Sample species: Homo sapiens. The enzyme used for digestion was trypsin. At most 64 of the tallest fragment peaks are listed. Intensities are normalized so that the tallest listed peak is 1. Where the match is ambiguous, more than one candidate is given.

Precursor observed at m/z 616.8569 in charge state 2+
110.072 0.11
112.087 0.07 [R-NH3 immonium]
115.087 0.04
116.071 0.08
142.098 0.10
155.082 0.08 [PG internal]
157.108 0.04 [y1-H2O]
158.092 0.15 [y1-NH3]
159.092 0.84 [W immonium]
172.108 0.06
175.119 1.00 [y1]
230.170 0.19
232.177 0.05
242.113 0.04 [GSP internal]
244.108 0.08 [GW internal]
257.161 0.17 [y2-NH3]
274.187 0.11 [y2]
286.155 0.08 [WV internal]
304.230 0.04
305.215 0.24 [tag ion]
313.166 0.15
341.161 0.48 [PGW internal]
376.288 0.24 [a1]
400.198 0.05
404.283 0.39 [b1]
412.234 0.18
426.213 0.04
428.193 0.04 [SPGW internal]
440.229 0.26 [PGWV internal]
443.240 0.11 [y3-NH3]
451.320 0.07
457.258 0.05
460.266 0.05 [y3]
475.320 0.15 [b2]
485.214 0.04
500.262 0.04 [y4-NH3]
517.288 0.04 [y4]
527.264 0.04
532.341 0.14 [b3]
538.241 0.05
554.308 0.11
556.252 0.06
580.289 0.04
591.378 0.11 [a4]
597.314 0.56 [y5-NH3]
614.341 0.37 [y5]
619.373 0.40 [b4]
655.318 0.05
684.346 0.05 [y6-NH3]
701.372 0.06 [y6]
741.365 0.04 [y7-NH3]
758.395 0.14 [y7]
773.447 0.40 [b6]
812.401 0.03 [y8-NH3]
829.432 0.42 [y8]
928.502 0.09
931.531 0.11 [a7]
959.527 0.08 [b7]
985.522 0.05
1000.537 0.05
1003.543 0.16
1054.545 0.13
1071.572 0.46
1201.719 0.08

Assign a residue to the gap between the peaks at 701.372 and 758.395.
With a residue mass of 57.021, glycine (G) matches the gap of 57.023.

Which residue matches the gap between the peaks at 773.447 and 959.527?
Between the peaks lies a gap of 186.080, matching tryptophan (W), for which the residue mass is 186.079.

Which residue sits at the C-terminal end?
R = arginine.

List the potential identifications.
#1 (tmtpro)-VAGSPGWVR, almost certain

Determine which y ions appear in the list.
y1, y2, y3, y4, y5, y6, y7 and y8.

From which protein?
Amino acid transporter heavy chain SLC3A2 (SLC3A2, P08195), residues 172 to 180.